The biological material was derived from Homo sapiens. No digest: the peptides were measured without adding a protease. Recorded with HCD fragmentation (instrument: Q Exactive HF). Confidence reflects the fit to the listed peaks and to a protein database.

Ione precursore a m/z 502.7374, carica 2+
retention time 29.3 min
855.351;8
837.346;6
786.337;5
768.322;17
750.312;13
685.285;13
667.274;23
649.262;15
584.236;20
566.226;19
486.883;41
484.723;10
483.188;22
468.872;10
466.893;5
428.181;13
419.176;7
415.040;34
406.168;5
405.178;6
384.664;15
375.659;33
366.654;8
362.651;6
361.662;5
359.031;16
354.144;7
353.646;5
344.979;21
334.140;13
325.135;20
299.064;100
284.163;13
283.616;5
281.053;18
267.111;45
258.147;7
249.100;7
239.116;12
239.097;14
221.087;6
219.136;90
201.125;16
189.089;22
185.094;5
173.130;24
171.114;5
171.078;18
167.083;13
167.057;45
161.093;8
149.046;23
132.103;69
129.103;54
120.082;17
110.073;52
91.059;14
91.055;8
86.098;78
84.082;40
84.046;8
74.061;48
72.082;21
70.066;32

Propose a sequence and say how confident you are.
HESETTTSL, probability 0.99

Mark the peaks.
  74.061 immonium T
  84.046 immonium E-18
  86.098 immonium L/I
  110.073 immonium H
  132.103 y(1)
  201.125 y(2)-18
  219.136 y(2)
  239.116 a(2)
  249.100 b(2)-18
  267.111 b(2)
  283.616 b(5)-18(2+)
  334.140 b(6)-18(2+)
  354.144 b(3)
  384.664 b(7)-18(2+)
  419.176 internal SETT
  428.181 b(8)-18(2+)
  483.188 b(4)
  566.226 b(5)-18
  584.236 b(5)
  667.274 b(6)-18
  685.285 b(6)
  768.322 b(7)-18
  786.337 b(7)
  855.351 b(8)-18

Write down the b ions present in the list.
b2, b3, b4, b5, b6 and b7.

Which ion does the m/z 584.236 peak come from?
Peak at m/z 584.236, assigned b(5): the first 5 residues (HESET), charge 1+.